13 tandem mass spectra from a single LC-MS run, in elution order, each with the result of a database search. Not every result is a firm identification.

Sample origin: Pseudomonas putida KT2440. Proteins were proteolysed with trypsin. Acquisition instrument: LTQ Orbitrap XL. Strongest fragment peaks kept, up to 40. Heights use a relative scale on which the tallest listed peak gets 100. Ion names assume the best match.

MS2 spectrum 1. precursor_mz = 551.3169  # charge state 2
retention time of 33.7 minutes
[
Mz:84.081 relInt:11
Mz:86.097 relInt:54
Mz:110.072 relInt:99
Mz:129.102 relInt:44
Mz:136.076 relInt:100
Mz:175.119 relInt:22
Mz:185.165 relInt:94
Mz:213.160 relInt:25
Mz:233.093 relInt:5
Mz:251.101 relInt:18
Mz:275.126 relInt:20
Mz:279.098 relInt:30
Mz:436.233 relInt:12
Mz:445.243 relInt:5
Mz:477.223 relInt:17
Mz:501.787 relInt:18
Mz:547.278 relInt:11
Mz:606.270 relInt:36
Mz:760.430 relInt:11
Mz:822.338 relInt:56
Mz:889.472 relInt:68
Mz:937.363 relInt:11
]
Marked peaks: 84.081 immonium K-17 | 86.097 immonium L/I | 175.119 y1 | 185.165 a2 | 213.160 b2 | 436.233 y8-18^2 | 445.243 y8^2 | 501.787 y9^2 | 760.430 y7 | 889.472 y8
Peptide call: VLEKESAVAR 80%
Precursor neutral mass: 1100.619 Da
Probable second peptide in the scan: YDSEEAC[+57.0215]AR, 2+, precursor 550.72. Ions: 279.098 b2 | 477.223 y4 | 606.270 y5 | 822.338 y7 | 937.363 y8

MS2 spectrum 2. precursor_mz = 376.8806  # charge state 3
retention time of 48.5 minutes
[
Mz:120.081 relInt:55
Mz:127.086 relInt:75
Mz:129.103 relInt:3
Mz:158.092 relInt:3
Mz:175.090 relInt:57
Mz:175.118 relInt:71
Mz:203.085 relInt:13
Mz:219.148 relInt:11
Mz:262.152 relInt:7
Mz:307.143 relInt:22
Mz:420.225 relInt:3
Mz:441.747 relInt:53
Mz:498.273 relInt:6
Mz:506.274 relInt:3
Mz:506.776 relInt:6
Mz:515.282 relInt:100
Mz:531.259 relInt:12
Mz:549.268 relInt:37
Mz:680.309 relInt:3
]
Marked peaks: 120.081 immonium F | 158.092 y1-17 | 175.118 y1 | 219.148 a2 | 262.152 y2 | 441.747 y7^2 | 498.273 y4 | 506.274 y8-18^2 | 515.282 y8^2
Peptide call: VFLRDHVSR 90%
PTMs: none
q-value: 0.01
Protein match: Glucans biosynthesis protein G (opgG, Q88D03)
Precursor neutral mass: 1127.620 Da

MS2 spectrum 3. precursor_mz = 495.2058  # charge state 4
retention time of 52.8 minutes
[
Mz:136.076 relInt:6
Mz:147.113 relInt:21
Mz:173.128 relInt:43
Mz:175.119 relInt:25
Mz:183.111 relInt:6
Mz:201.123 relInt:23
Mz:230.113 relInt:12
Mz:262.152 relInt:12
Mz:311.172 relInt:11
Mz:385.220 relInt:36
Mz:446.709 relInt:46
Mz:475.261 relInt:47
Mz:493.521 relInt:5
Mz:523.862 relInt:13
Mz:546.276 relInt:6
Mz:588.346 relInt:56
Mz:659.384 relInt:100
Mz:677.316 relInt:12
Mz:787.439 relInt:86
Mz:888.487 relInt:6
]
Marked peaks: no ion series assigned
Peptide call: unidentified
Precursor neutral mass: 1976.794 Da

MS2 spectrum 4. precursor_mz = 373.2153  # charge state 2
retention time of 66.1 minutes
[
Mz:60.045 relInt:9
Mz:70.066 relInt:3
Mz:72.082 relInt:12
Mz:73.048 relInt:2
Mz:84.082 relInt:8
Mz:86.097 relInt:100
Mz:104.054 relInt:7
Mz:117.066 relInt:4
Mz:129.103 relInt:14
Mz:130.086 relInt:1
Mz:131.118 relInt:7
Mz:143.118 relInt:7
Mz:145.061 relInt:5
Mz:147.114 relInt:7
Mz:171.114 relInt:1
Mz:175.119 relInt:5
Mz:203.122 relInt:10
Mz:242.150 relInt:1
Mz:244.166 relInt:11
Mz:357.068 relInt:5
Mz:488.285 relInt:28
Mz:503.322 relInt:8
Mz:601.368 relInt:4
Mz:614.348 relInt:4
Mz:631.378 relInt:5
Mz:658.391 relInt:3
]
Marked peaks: 60.045 a1 | 70.066 immonium P | 84.082 immonium K-17 | 86.097 immonium L/I | 104.054 immonium M | 117.066 a2 | 129.103 y1-18 | 130.086 y1-17 | 143.118 int. GL-28 | 145.061 b2 | 147.114 y1 | 171.114 int. GL | 244.166 y2 | 488.285 y4 | 601.368 y5 | 658.391 y6
Peptide call: SGLMIPK 65%; alternatively SGLDVVR 20%
More than one sequence is compatible with the scan.
Precursor neutral mass: 744.416 Da

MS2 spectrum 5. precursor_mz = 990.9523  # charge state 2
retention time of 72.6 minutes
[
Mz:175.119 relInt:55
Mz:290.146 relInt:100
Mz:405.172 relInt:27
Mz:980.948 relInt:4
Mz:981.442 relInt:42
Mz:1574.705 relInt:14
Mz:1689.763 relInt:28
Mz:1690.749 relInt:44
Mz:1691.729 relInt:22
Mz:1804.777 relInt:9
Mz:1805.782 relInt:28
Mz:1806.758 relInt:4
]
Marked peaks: no ion series assigned
Peptide call: unassigned
Precursor neutral mass: 1979.890 Da

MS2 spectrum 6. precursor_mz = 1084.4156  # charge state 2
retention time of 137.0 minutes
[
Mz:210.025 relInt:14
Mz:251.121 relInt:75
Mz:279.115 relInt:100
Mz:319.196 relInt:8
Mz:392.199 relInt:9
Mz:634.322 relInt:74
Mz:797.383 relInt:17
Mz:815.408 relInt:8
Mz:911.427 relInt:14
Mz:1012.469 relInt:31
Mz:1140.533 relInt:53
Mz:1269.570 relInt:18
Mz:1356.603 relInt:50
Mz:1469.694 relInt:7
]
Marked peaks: no ion series assigned
Peptide call: no confident match
Precursor neutral mass: 2166.817 Da

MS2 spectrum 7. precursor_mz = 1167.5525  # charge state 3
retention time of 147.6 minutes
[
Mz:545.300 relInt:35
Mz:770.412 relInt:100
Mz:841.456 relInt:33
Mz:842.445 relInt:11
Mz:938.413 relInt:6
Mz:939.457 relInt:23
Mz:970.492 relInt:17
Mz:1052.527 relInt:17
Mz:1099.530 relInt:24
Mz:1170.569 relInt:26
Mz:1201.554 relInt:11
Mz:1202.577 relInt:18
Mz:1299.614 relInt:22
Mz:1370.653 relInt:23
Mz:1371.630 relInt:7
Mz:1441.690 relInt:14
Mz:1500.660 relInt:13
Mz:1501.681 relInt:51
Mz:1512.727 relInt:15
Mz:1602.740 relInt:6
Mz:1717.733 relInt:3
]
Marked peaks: no ion series assigned
Peptide call: no confident match
Precursor neutral mass: 3499.636 Da

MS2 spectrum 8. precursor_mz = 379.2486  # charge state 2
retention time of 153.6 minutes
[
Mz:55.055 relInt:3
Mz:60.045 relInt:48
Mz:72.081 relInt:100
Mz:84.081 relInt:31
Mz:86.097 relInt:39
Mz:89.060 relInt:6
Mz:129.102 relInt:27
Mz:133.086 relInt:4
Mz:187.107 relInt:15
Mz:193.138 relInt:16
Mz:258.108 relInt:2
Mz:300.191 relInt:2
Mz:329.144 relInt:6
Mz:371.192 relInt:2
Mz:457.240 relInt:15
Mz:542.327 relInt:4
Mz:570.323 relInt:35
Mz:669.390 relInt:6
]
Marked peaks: no ion series assigned
Peptide call: unidentified
Precursor neutral mass: 756.483 Da

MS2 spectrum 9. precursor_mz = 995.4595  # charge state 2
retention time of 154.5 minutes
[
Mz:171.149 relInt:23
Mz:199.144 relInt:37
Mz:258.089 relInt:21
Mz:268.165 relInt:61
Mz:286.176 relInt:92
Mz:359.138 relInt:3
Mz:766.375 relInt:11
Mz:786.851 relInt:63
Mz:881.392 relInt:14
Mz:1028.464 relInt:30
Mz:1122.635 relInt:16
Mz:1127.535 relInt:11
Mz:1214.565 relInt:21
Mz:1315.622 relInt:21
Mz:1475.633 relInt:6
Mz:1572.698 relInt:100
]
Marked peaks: no ion series assigned
Peptide call: unassigned
Precursor neutral mass: 1988.904 Da

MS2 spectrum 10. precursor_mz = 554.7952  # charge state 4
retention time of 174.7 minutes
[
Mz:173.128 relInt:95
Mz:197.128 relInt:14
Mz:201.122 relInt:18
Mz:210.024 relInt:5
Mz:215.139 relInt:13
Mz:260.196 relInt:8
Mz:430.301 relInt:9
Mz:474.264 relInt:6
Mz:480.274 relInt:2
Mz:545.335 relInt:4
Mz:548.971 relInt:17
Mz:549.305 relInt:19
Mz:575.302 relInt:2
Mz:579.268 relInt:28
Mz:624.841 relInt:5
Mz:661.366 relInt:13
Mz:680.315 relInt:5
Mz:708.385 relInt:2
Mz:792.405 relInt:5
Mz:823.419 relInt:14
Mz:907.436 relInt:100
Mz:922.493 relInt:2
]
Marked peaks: 215.139 a2 | 260.196 y2 | 430.301 y4 | 545.335 y5 | 708.385 y6 | 823.419 y7 | 922.493 y8
Peptide call: ELPNHTDKLFVVDYDGILK 90%
PTMs: none
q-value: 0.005
Protein match: Magnesium transporter MgtE (mgtE, Q88EJ1)
Precursor neutral mass: 2215.152 Da

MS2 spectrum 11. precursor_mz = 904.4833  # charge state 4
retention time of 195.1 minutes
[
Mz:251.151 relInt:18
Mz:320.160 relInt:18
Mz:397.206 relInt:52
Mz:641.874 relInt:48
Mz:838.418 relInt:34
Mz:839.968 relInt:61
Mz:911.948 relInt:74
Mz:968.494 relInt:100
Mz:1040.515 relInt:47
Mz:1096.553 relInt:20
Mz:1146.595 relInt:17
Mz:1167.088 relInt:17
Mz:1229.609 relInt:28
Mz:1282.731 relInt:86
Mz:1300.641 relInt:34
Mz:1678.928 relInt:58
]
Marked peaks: 251.151 b2 | 397.206 int. PGLE | 641.874 y11^2 | 838.418 b17^2 | 839.968 y15^2 | 911.948 b18^2 | 968.494 b19^2 | 1040.515 b10 | 1282.731 y11 | 1678.928 y15
Peptide call: HLGTVGGRFDPQGPAGQFIPGLEPLEGEIVIEKR as its M+1 isotope 60%
Precursor neutral mass: 3613.904 Da (M+1 peak)

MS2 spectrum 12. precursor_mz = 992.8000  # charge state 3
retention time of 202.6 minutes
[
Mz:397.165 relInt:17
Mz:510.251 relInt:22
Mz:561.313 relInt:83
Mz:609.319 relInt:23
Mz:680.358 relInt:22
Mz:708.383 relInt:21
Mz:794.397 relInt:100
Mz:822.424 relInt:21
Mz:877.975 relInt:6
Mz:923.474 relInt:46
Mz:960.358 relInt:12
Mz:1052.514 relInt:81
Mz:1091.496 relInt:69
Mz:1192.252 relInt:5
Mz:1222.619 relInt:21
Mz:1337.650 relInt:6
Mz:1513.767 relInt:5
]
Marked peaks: no ion series assigned
Peptide call: no reliable match
Precursor neutral mass: 2975.378 Da

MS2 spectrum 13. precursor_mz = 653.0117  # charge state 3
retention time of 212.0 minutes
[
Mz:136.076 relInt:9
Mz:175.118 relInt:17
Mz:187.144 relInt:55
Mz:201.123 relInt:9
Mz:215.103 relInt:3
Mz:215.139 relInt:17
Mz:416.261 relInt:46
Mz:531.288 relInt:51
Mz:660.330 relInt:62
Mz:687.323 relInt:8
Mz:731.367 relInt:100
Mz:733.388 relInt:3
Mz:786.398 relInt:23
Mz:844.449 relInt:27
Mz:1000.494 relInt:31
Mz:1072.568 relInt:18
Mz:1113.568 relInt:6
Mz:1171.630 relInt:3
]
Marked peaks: no ion series assigned
Peptide call: unknown
Precursor neutral mass: 1956.013 Da